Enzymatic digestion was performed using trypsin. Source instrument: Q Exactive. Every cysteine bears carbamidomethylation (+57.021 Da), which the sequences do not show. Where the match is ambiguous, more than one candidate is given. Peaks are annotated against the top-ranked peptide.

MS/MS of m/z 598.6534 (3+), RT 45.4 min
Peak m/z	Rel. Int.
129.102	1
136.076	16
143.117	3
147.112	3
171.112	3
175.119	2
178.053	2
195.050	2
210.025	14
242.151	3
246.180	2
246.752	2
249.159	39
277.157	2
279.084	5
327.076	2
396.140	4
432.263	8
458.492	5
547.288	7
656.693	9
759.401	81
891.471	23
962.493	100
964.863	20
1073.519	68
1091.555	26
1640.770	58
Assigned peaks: 147.112 (y1), 246.180 (y2), 432.263 (y3), 547.288 (y4), 891.471 (y7), 962.493 (y8), 759.401 (y14^2), 277.157 (b2), 129.102 (y1-H2O), 1073.519 (y9-NH3), 249.159 (a2), 143.117 (internal IG-CO), 171.112 (internal IG), 242.151 (internal GIA), 136.076 (Y immonium)
Possible peptides:
1) YIGIASVQATDKDWVK | strong
PTMs: none
Explained intensity: 71%
Backbone bonds with an ion: 7 of 15
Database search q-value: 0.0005
Stretches of unproven order: Y1-I2, G3-Q8, T10-K12